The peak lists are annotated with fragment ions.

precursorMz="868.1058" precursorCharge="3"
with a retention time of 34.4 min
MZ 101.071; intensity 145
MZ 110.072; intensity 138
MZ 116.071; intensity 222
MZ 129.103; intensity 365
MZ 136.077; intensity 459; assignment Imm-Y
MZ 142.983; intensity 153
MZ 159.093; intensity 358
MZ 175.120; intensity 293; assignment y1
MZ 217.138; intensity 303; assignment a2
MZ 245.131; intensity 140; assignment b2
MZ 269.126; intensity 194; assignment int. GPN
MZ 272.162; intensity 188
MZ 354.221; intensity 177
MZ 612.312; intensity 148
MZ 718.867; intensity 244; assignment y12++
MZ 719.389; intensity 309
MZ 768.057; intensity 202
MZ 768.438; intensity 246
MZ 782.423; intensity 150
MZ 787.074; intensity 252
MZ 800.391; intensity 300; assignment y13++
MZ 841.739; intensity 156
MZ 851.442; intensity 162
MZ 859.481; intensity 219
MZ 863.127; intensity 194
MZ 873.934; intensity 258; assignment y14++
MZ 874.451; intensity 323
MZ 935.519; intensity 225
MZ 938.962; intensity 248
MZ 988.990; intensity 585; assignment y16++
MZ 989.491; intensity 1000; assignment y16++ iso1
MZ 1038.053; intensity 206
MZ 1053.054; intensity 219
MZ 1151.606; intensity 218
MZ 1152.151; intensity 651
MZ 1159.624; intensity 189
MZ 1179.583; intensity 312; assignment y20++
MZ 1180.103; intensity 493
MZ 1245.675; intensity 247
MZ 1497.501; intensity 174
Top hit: MLGPNITEFYPEEMPNLPPRTR (90%)
Modified residues: none
Chemical formula: C116H180N30O34S2
Precursor mass error: +9.1 ppm
Explained intensity: 37%
Cleavages seen: 6 of 21
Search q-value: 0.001
From protein: NADH-quinone oxidoreductase subunit I (nuoI, A0A8S0W9L9)
Residues: 17-38
Species: Acididesulfobacillus acetoxydans
Neutral mass: 2601.296 Da

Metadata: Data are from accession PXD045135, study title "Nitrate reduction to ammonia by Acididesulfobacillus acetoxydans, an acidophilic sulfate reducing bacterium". The sample was taken from Acididesulfobacillus acetoxydans. Recorded for this sample: strain: DSM 29876; material: cells; medium: anoxic basal medium with glycerol and yeast extract; time: mid-exponential phase; treatment: nitrate as electron acceptor (20 mM nitrate). Proteins were subjected to digestion with trypsin. The spectra come from Orbitrap Exploris 480, and fragmentation was by HCD.